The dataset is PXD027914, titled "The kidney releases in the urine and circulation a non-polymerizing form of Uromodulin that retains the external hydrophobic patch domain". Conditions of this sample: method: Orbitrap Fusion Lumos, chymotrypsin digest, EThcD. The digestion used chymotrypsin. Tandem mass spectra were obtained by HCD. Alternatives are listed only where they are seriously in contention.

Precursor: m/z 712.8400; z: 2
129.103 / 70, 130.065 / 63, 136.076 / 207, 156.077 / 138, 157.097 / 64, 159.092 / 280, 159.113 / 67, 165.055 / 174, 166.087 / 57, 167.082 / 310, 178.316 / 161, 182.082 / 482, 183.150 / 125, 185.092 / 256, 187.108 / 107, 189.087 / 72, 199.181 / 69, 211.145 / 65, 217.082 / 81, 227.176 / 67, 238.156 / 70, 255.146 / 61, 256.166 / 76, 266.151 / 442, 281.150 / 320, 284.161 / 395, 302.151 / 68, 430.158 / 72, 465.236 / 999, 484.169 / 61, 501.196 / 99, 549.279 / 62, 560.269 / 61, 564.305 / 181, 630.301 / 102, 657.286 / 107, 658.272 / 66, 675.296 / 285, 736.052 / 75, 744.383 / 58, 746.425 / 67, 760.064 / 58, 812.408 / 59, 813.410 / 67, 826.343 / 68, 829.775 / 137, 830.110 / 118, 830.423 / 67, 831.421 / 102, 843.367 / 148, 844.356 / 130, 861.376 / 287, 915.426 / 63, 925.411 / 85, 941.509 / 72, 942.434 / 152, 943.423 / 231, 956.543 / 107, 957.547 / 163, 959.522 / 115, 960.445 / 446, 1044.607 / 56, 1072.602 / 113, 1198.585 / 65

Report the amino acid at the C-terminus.
Tyrosine, written Y.

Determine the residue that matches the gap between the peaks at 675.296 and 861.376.
For a gap of 186.080, the match is tryptophan (W), with residue mass 186.079.

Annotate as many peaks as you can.
  182.082 y1
  281.150 y2
  465.236 y4
  564.305 y5
  217.082 b2
  675.296 b7
  861.376 b8
  960.445 b9
  430.158 b5-H2O
  657.286 b7-H2O
  658.272 b7-NH3
  843.367 b8-H2O
  844.356 b8-NH3
  942.434 b9-H2O
  943.423 b9-NH3
  189.087 a2
  157.097 internal PS-CO
  159.113 internal SV-CO
  167.082 internal PS-H2O
  185.092 internal PS
  187.108 internal SV
  266.151 internal VPS-H2O
  284.161 internal VPS
  136.076 immonium Y
  159.092 immonium W

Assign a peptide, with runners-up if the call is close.
DTGSSNLWVPSVY, probability 99%

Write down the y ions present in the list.
y1, y2, y4 and y5.

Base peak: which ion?
m/z 465.236 represents y4, namely the last 4 residues (PSVY), charge 1+.